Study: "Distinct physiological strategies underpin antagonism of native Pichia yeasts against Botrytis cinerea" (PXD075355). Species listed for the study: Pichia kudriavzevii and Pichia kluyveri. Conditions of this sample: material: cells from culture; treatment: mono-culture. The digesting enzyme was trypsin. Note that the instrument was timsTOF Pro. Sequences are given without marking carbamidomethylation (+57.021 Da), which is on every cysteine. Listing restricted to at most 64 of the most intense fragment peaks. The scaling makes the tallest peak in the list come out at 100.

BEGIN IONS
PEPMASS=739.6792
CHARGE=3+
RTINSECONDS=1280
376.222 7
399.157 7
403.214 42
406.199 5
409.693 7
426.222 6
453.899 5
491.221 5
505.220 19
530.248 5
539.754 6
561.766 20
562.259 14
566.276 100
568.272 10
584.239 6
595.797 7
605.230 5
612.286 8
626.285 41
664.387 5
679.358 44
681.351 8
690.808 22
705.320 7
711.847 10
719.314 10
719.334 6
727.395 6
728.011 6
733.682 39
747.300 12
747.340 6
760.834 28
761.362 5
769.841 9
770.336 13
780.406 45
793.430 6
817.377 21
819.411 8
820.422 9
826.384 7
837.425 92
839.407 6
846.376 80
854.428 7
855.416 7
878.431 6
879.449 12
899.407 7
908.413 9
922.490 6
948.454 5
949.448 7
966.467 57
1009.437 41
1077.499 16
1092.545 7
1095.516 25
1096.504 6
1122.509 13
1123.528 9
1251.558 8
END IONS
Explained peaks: y3 at 403.214, y4 at 566.276, y5 at 679.358, y6 at 780.406, y7 at 837.425, y8 at 966.467, y9 at 1095.516, b7 at 584.239, b8 at 747.300, b9 at 846.376, b10 at 1009.437, b10^2+ at 505.220, b11 at 1122.509, b11^2+ at 561.766, b12 at 1251.558, b12^2+ at 626.285, b13^2+ at 690.808, b14^2+ at 719.314, b15^2+ at 769.841, b16^2+ at 826.384, y7-H2O at 819.411, y8-H2O at 948.454, y8-NH3 at 949.448, y9-H2O at 1077.499, y9-NH3^2+ at 539.754, y10-H2O^2+ at 595.797, b15-H2O^2+ at 760.834, b16-H2O^2+ at 817.377, precursor-H2O^3+ at 733.682, int. VYL at 376.222, int. YLE at 406.199, b15^2+ isotope at 770.336
ID: GAGSHSSYVYLEEGTLYPMR
Conf.: 99%
Calculated mass: 2216.0208 Da
Mass error: -2.3 ppm
Matched intensity: 79%
Bonds covered: 11 of 19
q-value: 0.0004
Source protein: PA14 domain-containing protein (DAPK24_042050, A0AAV5R953)
Position in protein: 167-186
Measured neutral mass: 2216.016 Da